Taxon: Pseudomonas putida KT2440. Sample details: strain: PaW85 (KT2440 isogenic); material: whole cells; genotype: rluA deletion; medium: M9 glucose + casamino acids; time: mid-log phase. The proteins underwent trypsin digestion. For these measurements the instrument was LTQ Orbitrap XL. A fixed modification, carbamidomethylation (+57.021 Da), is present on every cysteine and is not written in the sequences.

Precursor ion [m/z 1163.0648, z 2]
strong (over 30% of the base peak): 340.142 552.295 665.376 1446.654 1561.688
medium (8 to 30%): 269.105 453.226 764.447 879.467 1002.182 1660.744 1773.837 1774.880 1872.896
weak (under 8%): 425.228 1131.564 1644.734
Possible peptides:
#1 MHAIVLVDPAEDQAFEQGQAR [strong, 90%]
Modified residues: none
Molecular formula: C100H157N29O33S
Intensity explained: 93%
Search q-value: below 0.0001
Source protein: Anthranilate synthase component 1 (trpE, Q88QS1)
Protein's organism: Pseudomonas putida
Observed mass: 2324.115 Da
Fragment matches:
m/z 1446.65: y13
m/z 1561.69: y14
m/z 1660.74: y15
m/z 1773.84: y16
m/z 1872.90: y17
m/z 269.11: b2
m/z 340.14: b3
m/z 453.23: b4
m/z 552.30: b5
m/z 665.38: b6
m/z 764.45: b7
m/z 879.47: b8
m/z 425.23: a4